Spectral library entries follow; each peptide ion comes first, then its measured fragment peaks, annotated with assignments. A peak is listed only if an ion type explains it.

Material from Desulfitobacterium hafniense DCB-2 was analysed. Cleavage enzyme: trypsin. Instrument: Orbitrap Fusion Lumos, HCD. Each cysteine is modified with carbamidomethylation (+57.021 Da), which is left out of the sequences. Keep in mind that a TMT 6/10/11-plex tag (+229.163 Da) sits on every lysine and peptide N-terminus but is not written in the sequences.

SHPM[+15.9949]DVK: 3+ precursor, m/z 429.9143
110.073	15	immonium H
227.637	8	b2^2
230.173	44	intact tag
245.099	8	internal PM[+15.9949]
276.164	3	b3^2
289.211	18	a1
317.207	74	b1
360.127	9	internal PM[+15.9949]D
376.281	63	y1
385.740	9	y5-CH4SO^2
417.739	5	y5^2
426.272	65	a2
436.257	17	b2-H2O
454.267	100	b2
475.351	55	y2
590.379	50	y3
673.417	40	y4-CH4SO
737.416	6	y4
749.388	4	b5-CH4SO
770.471	5	y5-CH4SO
Probability: 0.99

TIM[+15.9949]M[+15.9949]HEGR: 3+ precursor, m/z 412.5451
110.072	74	immonium H
158.094	16	y1-NH3
175.121	24	y1
215.116	10	y2-NH3
230.172	18	intact tag
232.143	65	y2
239.116	6	internal HE-CO
249.627	51	y4^2
267.111	13	internal HE
303.226	17	a1
331.221	71	b1
343.176	16	y3-H2O
361.186	100	y3
416.312	45	a2
426.296	7	b2-H2O
444.307	96	b2
481.220	7	y4-NH3
498.247	57	y4
527.345	47	b3-CH4SO
581.284	35	y5-CH4SO
591.343	16	b3
674.381	7	b4-CH4SO
Probability: 0.99

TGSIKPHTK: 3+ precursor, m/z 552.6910
230.173	100	intact tag
303.227	6	a1
331.223	9	b1
376.281	23	y1
388.245	5	b2
447.283	6	a3
459.320	15	y2-H2O
473.318	19	b5^2
475.279	19	b3
477.331	33	y2
534.858	5	y5^2
560.369	9	a4
588.364	10	b4
590.375	6	b7^2
614.391	12	y3
711.445	40	y4
Probability: 0.99

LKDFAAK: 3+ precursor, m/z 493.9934
230.173	96	intact tag
315.263	12	a1
343.258	16	b1
376.280	28	y1
408.278	100	b3^2
447.318	34	y2
481.813	13	b4^2
517.332	15	b5^2
518.356	25	y3
569.362	15	y6^2
665.425	53	y4
780.453	18	y5
815.548	11	b3
Probability: 0.99

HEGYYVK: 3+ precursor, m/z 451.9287
102.056	5	immonium E
110.072	22	immonium H
136.077	100	immonium Y
184.120	5	b1^2
230.172	30	intact tag
248.642	11	b2^2
277.153	24	b3^2
339.238	7	a1
367.233	31	b1
376.280	63	y1
475.349	46	y2
496.277	17	b2
553.299	45	b3
638.414	17	y3
688.368	27	a4
716.364	22	b4
851.433	3	a5
879.428	3	b5
Probability: 0.99